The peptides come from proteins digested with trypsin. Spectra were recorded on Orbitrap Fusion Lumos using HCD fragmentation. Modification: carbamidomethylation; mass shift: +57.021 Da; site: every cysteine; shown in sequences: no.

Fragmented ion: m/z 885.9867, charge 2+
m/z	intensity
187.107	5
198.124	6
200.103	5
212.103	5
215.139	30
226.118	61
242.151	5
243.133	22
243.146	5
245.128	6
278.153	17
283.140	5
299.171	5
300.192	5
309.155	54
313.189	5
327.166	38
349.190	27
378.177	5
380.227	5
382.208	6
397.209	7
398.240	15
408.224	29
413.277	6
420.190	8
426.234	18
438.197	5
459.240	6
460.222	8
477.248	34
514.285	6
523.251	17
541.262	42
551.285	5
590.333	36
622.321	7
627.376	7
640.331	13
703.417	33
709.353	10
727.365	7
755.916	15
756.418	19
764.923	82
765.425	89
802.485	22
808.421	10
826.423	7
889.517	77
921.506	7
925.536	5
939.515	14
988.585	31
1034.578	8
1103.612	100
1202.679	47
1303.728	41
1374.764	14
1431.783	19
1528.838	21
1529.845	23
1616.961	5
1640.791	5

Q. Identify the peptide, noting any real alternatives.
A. IEPGATVDVSVLLQAMK
Estimated confidence: 0.99
Close rivals: none

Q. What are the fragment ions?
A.
278.153 y2
349.190 y3
477.248 y4
590.333 y5
703.417 y6
802.485 y7
889.517 y8
988.585 y9
1103.612 y10
1202.679 y11
1303.728 y12
1374.764 y13
1431.783 y14
1528.838 y15
764.923 y15^2
243.133 b2
397.209 b4
459.240 y4-H2O
460.222 y4-NH3
755.916 y15-H2O^2
551.285 b6-H2O
215.139 a2
187.107 internal VS
200.103 internal QA
226.118 internal PGA
242.151 internal LQ
300.192 internal SVL
313.189 internal LQA
327.166 internal PGAT
413.277 internal SVLL
426.234 internal PGATV
541.262 internal PGATVD
756.418 y15-H2O^2 isotope
765.425 y15^2 isotope
1529.845 y15 isotope

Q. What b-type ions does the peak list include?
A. b2 and b4.

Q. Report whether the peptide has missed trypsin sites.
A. No missed cleavages.